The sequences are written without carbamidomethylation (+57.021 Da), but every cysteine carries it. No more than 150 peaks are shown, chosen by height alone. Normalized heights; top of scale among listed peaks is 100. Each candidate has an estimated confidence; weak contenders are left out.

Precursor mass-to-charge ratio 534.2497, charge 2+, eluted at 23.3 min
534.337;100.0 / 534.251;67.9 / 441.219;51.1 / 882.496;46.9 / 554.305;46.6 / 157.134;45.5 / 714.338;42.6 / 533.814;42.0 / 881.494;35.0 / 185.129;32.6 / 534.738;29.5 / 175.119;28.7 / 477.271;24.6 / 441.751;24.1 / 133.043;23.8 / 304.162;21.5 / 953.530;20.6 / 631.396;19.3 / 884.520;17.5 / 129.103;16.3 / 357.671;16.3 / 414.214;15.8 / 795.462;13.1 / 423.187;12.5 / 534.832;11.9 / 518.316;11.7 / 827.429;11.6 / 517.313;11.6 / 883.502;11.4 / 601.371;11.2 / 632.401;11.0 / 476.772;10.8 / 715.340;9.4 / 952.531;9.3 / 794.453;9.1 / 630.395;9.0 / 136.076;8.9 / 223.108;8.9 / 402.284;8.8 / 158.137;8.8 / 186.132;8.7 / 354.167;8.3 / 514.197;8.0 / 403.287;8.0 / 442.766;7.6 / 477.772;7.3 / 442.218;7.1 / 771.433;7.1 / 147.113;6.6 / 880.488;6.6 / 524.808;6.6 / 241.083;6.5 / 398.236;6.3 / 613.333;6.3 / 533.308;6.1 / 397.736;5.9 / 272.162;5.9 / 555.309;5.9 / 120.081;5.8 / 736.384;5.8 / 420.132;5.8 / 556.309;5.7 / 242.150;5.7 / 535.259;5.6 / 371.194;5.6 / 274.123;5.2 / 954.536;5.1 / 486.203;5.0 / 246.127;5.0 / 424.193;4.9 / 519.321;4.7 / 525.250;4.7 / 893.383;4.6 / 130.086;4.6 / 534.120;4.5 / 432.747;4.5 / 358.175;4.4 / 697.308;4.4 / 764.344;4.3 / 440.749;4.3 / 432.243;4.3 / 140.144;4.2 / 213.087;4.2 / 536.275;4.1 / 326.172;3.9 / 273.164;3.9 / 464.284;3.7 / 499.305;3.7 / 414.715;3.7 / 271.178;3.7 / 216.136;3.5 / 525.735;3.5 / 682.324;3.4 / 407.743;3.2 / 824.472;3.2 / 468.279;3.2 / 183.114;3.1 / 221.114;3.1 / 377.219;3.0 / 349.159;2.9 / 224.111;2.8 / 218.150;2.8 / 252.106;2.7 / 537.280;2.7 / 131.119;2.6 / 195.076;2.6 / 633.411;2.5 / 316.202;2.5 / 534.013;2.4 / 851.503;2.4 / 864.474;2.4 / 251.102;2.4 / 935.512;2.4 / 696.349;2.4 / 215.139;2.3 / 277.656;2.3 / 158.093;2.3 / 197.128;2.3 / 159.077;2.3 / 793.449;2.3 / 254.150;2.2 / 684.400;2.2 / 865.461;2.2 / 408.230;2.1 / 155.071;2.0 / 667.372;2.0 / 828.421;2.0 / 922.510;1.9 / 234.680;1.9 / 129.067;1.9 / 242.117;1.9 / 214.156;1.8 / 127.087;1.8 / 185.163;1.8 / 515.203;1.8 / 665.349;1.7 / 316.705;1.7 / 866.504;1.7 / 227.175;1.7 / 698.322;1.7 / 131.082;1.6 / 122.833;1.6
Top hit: [-17.0265]-QELCLHER
Conf.: almost certain, 99%
Modifications: cyclisation to pyroglutamate on the N-terminus | Error: -1.6 ppm | Explained intensity: 30% | Measured neutral mass: 1066.485 Da | Stretches of unproven order: Q1-E2
Fragment assignments: y1 (175.12) | y2 (304.16) | y3 (441.22) | y4 (554.31) | y4(2+) (277.66) | y5 (714.34) | y5(2+) (357.67) | y6(2+) (414.21) | b2 (241.08) | b3 (354.17) | b4 (514.20) | b6 (764.34) | b7 (893.38) | y1-NH3 (158.09) | y5-NH3 (697.31) | y5-NH3(2+) (349.16) | a2 (213.09) | a3 (326.17) | a4 (486.20) | precursor-H2O(2+) (525.25) | precursor-NH3(2+) (525.74) | precursor(2+) (534.25) | imm(C(cam)) (133.04) | y5(2+)+i (358.18) | y6(2+)+i (414.72) | b4+i (515.20) | y4+i (555.31) | y5+i (715.34)

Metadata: Digestion of the proteins employed trypsin. Instrument = LTQ Orbitrap Elite; fragmentation = HCD.